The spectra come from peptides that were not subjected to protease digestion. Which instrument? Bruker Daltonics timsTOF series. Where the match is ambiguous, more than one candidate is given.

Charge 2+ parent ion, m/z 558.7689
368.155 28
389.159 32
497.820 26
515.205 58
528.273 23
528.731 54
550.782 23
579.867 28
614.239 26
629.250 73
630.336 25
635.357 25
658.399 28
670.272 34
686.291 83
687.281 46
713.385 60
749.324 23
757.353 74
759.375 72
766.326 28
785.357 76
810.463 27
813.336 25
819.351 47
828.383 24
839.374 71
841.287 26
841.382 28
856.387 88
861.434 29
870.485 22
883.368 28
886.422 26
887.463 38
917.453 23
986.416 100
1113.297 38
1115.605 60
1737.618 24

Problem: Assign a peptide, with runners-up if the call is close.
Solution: TEHFNGVAEL, 99%

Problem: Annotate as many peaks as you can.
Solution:
- b3, 368.155
- b4, 515.205
- b5, 629.250
- b6, 686.291
- a7, 757.353
- b7, 785.357
- a8, 828.383
- b8-NH3, 839.374
- b8, 856.387
- y8, 886.422

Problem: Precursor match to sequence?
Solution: The computed m/z is 558.7696; the error is therefore -1.3 ppm.

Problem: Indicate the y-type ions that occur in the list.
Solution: y8.

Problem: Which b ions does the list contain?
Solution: b3, b4, b5, b6, b7 and b8.